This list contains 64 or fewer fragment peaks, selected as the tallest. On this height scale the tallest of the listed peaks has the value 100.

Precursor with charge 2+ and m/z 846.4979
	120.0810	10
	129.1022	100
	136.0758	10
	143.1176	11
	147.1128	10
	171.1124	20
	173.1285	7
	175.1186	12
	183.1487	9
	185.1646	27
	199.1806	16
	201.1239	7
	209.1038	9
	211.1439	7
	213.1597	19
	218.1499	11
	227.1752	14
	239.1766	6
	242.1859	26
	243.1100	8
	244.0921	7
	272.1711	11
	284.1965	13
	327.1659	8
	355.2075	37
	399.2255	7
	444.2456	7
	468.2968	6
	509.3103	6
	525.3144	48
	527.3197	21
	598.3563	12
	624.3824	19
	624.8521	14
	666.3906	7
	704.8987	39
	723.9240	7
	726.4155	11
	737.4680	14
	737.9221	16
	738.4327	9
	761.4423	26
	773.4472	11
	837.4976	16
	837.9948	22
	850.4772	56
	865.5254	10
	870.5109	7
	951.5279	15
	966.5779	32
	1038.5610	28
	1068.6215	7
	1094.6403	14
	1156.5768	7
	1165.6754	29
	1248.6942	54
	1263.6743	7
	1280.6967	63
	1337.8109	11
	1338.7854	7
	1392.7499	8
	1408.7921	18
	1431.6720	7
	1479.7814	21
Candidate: GLLKDAQTQLVGLHAK
Estimated probability: 99%
Elemental formula: C75H130N22O22
Share of listed intensity explained: 64%
Bonds covered: 14 of 15
Precursor neutral mass: 1690.981 Da
Peak labels:
147.1128  y1
218.1499  y2
355.2075  y3
468.2968  y4
525.3144  y5
624.3824  y6
737.4680  y7
865.5254  y8
966.5779  y9
1094.6403  y10
1165.6754  y11
1280.6967  y12
1408.7921  y13
704.8987  y13++
761.4423  y14++
171.1124  b2
284.1965  b3
527.3197  b5
598.3563  b6
726.4155  b7
737.9221  b14++
773.4472  b15++
129.1022  y1-H2O
201.1239  y2-NH3
1263.6743  y12-NH3
509.3103  b5-H2O
143.1176  a2
185.1646  internal-LV-CO
199.1806  internal-LL-CO
209.1038  internal-HA
213.1597  internal-LV
227.1752  internal-LL
242.1859  internal-LK

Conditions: Species listed for the study: Homo sapiens and Mus musculus. For digestion, trypsin was used. Data were collected on Q Exactive.